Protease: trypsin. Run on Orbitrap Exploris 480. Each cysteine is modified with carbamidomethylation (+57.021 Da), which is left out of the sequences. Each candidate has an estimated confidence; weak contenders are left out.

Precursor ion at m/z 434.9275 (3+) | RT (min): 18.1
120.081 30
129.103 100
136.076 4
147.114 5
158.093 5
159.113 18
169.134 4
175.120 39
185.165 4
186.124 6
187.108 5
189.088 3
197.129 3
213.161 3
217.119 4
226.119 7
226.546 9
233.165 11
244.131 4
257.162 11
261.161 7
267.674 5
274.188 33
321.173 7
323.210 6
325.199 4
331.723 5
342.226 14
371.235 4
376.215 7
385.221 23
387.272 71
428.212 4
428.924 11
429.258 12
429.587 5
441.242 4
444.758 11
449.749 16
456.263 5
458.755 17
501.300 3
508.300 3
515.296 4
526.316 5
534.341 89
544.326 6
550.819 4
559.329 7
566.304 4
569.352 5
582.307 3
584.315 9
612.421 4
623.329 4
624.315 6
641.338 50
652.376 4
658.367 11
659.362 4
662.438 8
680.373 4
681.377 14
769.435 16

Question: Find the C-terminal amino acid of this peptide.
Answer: Arginine (R)

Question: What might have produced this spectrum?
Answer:
1) GKRPSDKFIVR, 99%

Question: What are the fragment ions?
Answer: imm(F) (120.081), y1-NH3 (158.093), y1 (175.120), int IV-CO (185.165), b2 (186.124), int IV (213.161), int FI-CO (233.165), int DK (244.131), y2-NH3 (257.162), int FI (261.161), y4^2 (267.674), y2 (274.188), b6^2 (321.173), y5-NH3^2 (323.210), b3-NH3 (325.199), y5^2 (331.723), b3 (342.226), b7-H2O^2 (376.215), b7^2 (385.221), y3 (387.272), int PSDK (428.212), precursor-H2O^3 (428.924), precursor-H2O^3 13C (429.258), b8-H2O^2 (449.749), b8^2 (458.755), b5-H2O (508.300), b9^2 (515.296), b5 (526.316), y4 (534.341), y9-NH3^2 (550.819), y9^2 (559.329), b6-H2O (623.329), b6-NH3 (624.315), b6 (641.338), y5 (662.438), b7 (769.435)

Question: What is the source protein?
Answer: Large ribosomal subunit protein uL2 (rplB, H9UD94), residues 261 to 271.

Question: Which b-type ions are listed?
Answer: b2, b3, b5, b6, b7, b8 and b9.